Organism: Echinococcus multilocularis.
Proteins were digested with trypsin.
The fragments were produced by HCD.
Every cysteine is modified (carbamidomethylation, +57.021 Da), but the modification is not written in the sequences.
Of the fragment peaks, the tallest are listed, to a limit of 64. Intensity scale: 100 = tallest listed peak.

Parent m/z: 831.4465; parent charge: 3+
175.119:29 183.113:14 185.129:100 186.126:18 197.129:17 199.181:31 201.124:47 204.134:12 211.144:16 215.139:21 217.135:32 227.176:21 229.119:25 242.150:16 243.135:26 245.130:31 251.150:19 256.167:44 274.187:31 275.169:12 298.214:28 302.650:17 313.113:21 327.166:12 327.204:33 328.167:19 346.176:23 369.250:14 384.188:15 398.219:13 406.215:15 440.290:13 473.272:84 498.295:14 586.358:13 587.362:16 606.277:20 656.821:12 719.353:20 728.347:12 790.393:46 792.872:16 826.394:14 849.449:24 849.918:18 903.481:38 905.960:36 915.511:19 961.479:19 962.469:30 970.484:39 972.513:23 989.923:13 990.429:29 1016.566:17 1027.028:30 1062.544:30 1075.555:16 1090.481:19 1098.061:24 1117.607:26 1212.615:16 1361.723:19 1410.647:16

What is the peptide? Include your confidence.
IALAALEILENEHLAERAEAMGK (very strong, 99%)

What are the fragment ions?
{"b2": 185.129, "y2-H2O": 186.126, "y2": 204.134, "internal ALA": 256.167, "b3": 298.214, "internal ALAA": 327.204, "b4": 369.250, "y4": 406.215, "b5": 440.290, "y13-H2O^2": 719.353, "y13^2": 728.347, "y14^2": 792.872, "y16^2": 905.960, "y17-H2O^2": 961.479, "y9": 962.469, "y17^2": 970.484, "y18^2": 1027.028, "y19^2": 1062.544, "y10": 1075.555, "y20^2": 1098.061, "y11": 1212.615}

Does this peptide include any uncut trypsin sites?
The enzyme failed to cut after R17, giving a count of 1.

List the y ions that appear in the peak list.
y2, y4, y9, y10, y11, y13, y14, y16, y17, y18, y19 and y20.

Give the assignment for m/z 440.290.
m/z: 440.290 | Ion: b5 | Description: the first 5 residues (IALAA), charge 1+